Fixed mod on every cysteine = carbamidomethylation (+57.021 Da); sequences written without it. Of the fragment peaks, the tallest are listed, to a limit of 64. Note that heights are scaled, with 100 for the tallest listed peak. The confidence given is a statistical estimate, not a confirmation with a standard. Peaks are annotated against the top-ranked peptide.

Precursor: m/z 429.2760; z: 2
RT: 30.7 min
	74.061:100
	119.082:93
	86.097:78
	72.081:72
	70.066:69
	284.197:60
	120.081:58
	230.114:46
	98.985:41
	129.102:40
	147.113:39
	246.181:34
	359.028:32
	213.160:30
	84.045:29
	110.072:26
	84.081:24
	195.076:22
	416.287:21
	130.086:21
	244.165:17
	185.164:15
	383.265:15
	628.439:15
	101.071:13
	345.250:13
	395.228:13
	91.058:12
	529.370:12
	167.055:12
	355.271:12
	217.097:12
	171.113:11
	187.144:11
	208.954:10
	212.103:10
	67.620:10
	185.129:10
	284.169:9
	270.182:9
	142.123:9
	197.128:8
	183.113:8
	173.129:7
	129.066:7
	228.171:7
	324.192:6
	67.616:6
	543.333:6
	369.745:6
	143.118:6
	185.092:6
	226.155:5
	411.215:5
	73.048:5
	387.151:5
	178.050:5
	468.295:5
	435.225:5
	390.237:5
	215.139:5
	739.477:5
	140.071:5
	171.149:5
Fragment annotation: 147.113 is y1 +K, 246.181 is y2 +V, 345.250 is y3 +V, 416.287 is y4 +A, 529.370 is y5 +I, 628.439 is y6 +V, 230.114 is b2 +TQ, 129.102 is y1-H2O, 130.086 is y1-NH3, 228.171 is y2-H2O, 739.477 is y7-NH3, 212.103 is b2-H2O, 74.061 is a1, 270.182 is internal AVV, 284.197 is internal VIA, 383.265 is internal VIAV, 72.081 is imm(V), 84.045 is imm(Q-NH3), 84.081 is imm(K-NH3), 86.097 is imm(L/I), 101.071 is imm(Q)
First choice: TQVIAVVK
How sure: confident
Other candidates: n/a
Modifications: none | Mass error: -0.9 ppm | Intensity explained: 50% | Measured neutral mass: 856.537 Da

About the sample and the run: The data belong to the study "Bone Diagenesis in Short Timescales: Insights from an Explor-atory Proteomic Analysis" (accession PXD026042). Species of origin: Rattus rattus. Digestion enzyme: trypsin. Instrument | Q Exactive HF.